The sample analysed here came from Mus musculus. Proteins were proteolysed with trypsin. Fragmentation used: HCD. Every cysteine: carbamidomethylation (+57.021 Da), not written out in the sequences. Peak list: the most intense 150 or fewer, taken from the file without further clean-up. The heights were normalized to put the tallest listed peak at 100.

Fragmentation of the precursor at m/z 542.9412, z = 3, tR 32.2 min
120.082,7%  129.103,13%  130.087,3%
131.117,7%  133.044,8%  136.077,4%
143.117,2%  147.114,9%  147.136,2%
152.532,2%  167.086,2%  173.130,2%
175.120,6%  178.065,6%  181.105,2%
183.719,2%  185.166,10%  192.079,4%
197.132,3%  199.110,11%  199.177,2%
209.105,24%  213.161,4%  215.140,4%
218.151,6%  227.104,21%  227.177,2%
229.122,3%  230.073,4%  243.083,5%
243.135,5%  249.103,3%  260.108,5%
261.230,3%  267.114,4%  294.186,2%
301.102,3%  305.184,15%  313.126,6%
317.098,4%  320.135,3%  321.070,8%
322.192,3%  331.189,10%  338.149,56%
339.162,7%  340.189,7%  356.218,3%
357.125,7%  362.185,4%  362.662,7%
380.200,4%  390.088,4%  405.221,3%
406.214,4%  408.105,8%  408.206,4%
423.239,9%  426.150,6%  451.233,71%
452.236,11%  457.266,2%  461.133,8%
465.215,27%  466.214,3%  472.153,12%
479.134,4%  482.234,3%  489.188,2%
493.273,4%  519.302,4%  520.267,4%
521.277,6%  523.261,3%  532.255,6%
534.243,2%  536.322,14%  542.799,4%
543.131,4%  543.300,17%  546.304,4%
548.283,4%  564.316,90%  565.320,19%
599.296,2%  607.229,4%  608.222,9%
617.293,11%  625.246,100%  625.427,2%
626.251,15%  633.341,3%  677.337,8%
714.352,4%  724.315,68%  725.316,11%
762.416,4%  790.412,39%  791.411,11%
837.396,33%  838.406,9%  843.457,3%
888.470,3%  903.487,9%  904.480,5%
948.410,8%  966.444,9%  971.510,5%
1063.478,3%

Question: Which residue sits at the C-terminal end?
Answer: K (lysine).

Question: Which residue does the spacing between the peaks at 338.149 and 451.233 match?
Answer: Observed 113.084, residue mass 113.084, matched to leucine or isoleucine (L/I).

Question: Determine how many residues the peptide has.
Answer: The peptide is 14 residues long.

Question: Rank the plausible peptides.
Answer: AHEILPELVCCSAK, 99%

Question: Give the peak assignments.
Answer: 147.114: y1, 218.151: y2, 305.184: y3, 465.215: y4, 625.246: y5, 313.126: y5 2+, 724.315: y6, 362.662: y6 2+, 837.396: y7, 966.444: y8, 532.255: y9 2+, 209.105: b2, 338.149: b3, 451.233: b4, 564.316: b5, 331.189: b6 2+, 790.412: b7, 903.487: b8, 129.103: y1-H2O, 130.087: y1-NH3, 607.229: y5-H2O, 608.222: y5-NH3, 320.135: b3-H2O, 546.304: b5-H2O, 423.239: a4, 536.322: a5, 762.416: a7, 185.166: internal LV-CO, 199.110: internal PE-CO, 213.161: internal LV, 215.140: internal EI-CO, 227.104: internal PE, 227.177: internal IL, 243.135: internal EI, 260.108: internal VC, 321.070: internal CC, 340.189: internal LPE, 356.218: internal EIL, 408.105: internal CCS, 133.044: imm(C(cam)), 452.236: b4 iso1, 565.320: b5 iso1, 626.251: y5 iso1, 725.316: y6 iso1, 791.411: b7 iso1, 838.406: y7 iso1

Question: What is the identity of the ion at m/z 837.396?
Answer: m/z 837.396 = y7; the last 7 residues (LVCCSAK), charge 1+.

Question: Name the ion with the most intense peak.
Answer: The ion observed at m/z 625.246 is y5. It represents the last 5 residues (CCSAK), charge 1+.

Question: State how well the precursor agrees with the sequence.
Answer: The expected m/z is 542.9375, making the error +6.9 ppm.